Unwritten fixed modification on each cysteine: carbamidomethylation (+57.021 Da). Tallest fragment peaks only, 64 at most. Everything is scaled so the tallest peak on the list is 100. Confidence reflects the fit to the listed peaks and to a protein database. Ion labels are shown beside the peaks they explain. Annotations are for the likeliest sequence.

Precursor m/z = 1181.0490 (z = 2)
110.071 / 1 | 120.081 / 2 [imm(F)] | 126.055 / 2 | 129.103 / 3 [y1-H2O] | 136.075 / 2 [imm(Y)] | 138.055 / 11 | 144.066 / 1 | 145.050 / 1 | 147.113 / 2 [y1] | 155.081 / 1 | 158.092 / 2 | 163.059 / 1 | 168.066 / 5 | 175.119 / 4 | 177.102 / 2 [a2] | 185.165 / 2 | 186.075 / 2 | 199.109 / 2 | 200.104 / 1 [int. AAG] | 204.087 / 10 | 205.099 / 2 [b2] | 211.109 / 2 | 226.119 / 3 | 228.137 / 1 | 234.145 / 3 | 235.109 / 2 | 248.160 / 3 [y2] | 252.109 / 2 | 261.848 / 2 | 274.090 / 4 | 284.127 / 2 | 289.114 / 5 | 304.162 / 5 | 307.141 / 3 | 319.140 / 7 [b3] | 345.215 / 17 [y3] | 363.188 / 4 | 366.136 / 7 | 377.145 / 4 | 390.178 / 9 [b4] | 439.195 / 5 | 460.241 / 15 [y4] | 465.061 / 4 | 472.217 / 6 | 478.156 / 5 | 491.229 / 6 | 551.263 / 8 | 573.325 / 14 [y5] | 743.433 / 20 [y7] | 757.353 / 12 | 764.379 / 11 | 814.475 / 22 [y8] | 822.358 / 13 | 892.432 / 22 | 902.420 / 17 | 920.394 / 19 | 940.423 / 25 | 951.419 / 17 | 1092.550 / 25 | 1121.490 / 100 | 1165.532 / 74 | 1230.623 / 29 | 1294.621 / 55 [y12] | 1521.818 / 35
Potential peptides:
- GFNAQTGEYVDM[+15.9949]M[+15.9949]AAGIIDPTK [0.98]
Modified residues: oxidation on M12 and oxidation on M13
Molecular formula: C101H157N25O36S2
Theoretical neutral mass: 2360.0664 Da
Precursor error: +7.2 ppm
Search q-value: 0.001
Neutral mass: 2360.083 Da
Order taken from the database: G1-F2, Q5-V10, D11-A14, G16-I17

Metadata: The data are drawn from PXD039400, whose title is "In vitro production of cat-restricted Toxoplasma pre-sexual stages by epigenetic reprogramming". The study covers Homo sapiens and Toxoplasma gondii RH. The sample: strain: RH AP2XII-1 mAID / AP2XI-2 mAID; material: infected human foreskin fibroblast cells; genotype: AP2XII-1 and AP2XI-2 conditional double knockdown (auxin-inducible degron); treatment: indole-3-acetic acid (AP2 depletion); time: 48 h; medium: DMEM with 10% fetal bovine serum. Protein cleavage by trypsin. The mass spectrometer was Q Exactive HF.